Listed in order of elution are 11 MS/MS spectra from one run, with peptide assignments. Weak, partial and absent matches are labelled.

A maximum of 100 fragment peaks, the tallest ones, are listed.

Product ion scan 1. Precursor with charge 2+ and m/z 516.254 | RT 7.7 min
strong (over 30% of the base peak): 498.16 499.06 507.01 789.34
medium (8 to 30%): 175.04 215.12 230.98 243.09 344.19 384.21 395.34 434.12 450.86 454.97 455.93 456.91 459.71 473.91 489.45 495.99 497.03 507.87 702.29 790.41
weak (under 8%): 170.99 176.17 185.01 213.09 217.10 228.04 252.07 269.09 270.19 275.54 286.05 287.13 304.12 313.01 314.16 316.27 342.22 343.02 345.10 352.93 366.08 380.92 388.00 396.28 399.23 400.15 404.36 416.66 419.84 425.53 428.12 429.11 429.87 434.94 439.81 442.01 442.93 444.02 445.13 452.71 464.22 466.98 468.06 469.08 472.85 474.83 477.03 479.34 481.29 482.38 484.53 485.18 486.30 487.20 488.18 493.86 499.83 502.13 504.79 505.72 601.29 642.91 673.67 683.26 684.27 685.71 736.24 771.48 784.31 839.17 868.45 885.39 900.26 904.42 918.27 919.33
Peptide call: no reliable match
Precursor neutral mass: 1030.493 Da

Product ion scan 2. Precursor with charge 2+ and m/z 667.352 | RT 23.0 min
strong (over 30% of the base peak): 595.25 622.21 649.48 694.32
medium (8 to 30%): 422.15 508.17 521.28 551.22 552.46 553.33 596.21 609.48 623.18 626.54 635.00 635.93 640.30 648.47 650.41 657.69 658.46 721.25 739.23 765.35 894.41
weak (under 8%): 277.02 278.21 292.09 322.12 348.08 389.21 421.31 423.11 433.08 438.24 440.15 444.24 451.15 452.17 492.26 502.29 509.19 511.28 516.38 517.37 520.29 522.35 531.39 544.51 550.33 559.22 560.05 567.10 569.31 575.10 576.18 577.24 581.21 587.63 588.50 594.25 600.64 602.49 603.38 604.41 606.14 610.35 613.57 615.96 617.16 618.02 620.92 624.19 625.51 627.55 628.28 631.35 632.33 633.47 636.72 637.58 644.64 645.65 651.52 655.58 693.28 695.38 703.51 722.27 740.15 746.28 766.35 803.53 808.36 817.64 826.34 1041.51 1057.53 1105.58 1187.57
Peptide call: not identified
Precursor neutral mass: 1332.689 Da

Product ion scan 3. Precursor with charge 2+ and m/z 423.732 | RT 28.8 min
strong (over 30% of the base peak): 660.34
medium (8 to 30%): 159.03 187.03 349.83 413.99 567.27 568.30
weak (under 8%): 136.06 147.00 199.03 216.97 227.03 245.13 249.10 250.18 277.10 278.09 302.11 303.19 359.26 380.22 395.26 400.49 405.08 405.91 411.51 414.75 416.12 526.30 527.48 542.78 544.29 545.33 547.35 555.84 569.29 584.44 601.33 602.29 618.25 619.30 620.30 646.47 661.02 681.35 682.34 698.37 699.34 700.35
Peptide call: SVDELGVK
Probability correct: 0.99
Modifications: none; Calculated mass: 845.4494 Da; Precursor neutral mass: 845.449 Da
What each peak is: [(545.33, "y5+"), (660.34, "y6+"), (187.03, "b2+"), (601.33, "b6+"), (159.03, "a2+"), (602.29, "b6+ isotope")]

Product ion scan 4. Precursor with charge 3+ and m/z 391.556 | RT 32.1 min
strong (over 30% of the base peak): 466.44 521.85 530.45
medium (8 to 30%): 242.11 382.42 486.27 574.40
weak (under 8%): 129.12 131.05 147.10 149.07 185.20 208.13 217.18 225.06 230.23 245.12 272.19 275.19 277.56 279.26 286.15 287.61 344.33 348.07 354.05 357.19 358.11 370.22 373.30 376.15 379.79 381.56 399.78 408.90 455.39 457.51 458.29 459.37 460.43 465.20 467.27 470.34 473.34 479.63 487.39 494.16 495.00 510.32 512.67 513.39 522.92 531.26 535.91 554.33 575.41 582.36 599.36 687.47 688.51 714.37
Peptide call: QIDEDKAILK
Probability correct: 0.80
Precursor neutral mass: 1171.646 Da
What each peak is: [(373.30, "y3+"), (687.47, "y6+"), (344.33, "y6++"), (408.90, "y7++"), (466.44, "y8++"), (242.11, "b2+"), (486.27, "b4+"), (225.06, "b2-NH3+"), (487.39, "b4+ isotope"), (688.51, "y6+ isotope")]

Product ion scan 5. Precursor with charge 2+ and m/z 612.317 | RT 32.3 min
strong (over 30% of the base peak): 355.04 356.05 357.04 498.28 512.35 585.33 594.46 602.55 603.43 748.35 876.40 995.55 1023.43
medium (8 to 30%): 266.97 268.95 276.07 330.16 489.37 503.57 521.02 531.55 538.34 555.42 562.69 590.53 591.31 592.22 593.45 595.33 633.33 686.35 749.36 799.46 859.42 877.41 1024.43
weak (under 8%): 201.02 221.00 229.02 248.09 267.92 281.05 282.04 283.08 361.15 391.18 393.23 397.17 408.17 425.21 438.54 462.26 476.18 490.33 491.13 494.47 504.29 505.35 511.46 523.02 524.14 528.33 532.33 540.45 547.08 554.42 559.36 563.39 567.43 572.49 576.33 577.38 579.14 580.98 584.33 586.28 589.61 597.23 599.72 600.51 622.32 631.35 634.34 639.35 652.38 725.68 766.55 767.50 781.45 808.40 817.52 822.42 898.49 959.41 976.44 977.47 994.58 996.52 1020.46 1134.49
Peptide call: VTFQDGNTITK
Probability correct: 0.99
Modifications: none; Calculated mass: 1222.6194 Da; Precursor neutral mass: 1222.619 Da
What each peak is: [(248.09, "y2+"), (361.15, "y3+"), (462.26, "y4+"), (576.33, "y5+"), (633.33, "y6+"), (748.35, "y7+"), (876.40, "y8+"), (1023.43, "y9+"), (512.35, "y9++"), (562.69, "y10++"), (201.02, "b2+"), (476.18, "b4+"), (591.31, "b5+"), (976.44, "b9+"), (559.36, "y5-NH3+"), (859.42, "y8-NH3+"), (330.16, "b3-H2O+"), (959.41, "b9-NH3+"), (603.43, "precursor-H2O++"), (634.34, "y6+ isotope"), (749.36, "y7+ isotope"), (877.41, "y8+ isotope"), (977.47, "b9+ isotope"), (1024.43, "y9+ isotope")]

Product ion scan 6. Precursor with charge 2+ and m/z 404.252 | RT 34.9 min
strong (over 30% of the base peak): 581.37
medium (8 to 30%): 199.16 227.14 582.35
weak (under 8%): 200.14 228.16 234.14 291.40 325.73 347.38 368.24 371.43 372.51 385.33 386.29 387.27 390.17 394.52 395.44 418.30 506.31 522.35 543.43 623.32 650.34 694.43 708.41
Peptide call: LIYASLK
Probability correct: 0.70
Precursor neutral mass: 806.489 Da
What each peak is: [(418.30, "y4+"), (581.37, "y5+"), (291.40, "y5++"), (694.43, "y6+"), (227.14, "b2+"), (199.16, "a2+"), (395.44, "precursor-H2O++"), (582.35, "y5+ isotope")]

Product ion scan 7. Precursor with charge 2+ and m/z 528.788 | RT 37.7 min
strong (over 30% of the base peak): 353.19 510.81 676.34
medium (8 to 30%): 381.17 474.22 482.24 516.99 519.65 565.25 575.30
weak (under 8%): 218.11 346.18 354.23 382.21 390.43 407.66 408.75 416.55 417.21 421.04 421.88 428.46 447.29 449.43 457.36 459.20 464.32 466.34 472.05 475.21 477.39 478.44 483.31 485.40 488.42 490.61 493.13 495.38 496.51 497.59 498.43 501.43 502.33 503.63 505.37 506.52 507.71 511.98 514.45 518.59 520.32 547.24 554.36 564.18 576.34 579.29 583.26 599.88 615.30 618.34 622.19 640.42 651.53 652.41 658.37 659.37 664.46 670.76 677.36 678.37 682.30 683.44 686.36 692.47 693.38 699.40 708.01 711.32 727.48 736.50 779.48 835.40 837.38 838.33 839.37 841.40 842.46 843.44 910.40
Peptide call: no peptide assigned
Precursor neutral mass: 1055.561 Da

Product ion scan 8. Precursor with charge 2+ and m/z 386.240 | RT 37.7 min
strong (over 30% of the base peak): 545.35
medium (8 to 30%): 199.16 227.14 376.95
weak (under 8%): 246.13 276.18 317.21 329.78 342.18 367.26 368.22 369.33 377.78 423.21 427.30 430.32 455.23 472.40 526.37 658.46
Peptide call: LLDLAAR
Probability correct: 0.45
Other candidates: LLDIAAR 0.45
Precursor neutral mass: 770.465 Da
What each peak is for the first candidate: [(246.13, "y2+"), (317.21, "y3+"), (430.32, "y4+"), (545.35, "y5+"), (658.46, "y6+"), (227.14, "b2+"), (342.18, "b3+"), (455.23, "b4+"), (526.37, "b5+"), (199.16, "a2+")]

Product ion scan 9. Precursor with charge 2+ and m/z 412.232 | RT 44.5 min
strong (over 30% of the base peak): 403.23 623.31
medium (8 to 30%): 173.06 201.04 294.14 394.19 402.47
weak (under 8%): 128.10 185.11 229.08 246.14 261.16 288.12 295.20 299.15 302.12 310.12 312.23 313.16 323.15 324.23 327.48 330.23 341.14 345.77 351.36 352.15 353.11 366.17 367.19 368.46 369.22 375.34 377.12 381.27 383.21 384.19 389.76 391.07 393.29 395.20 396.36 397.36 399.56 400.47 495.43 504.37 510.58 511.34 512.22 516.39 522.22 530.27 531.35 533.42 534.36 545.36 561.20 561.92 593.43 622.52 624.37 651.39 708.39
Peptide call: none found
Precursor neutral mass: 822.449 Da

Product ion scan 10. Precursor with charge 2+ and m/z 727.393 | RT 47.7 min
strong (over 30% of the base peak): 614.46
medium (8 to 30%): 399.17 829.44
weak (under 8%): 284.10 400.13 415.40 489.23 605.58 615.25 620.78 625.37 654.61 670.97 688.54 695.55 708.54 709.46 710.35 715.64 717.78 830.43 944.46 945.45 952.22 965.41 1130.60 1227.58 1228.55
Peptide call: ILPWDPKDVNTR
Probability correct: 0.95
Modifications: none; Calculated mass: 1452.7725 Da; Precursor neutral mass: 1452.771 Da
What each peak is: [(489.23, "y4+"), (829.44, "y7+"), (944.46, "y8+"), (1227.58, "y10+"), (614.46, "y10++"), (670.97, "y11++"), (830.43, "y7+ isotope"), (945.45, "y8+ isotope"), (1228.55, "y10+ isotope")]

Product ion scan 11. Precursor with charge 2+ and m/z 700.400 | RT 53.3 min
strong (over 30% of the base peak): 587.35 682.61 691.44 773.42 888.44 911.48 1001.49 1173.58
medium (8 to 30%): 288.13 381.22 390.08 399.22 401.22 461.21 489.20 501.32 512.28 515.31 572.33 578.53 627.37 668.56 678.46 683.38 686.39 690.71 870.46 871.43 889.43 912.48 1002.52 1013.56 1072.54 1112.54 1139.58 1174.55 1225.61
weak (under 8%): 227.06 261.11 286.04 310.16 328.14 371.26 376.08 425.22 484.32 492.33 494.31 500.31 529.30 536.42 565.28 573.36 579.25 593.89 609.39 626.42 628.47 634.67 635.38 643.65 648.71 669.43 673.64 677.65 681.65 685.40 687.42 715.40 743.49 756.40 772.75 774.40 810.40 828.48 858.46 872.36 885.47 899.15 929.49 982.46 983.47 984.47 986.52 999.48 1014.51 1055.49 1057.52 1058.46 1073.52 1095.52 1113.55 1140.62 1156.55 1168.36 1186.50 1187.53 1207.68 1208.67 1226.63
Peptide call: unidentified
Precursor neutral mass: 1398.785 Da

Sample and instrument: The proteins were cleaved with trypsin. The spectra come from LTQ Orbitrap Velos, and fragmentation was by CID. Expect fragment mass errors of up to 0.5 m/z.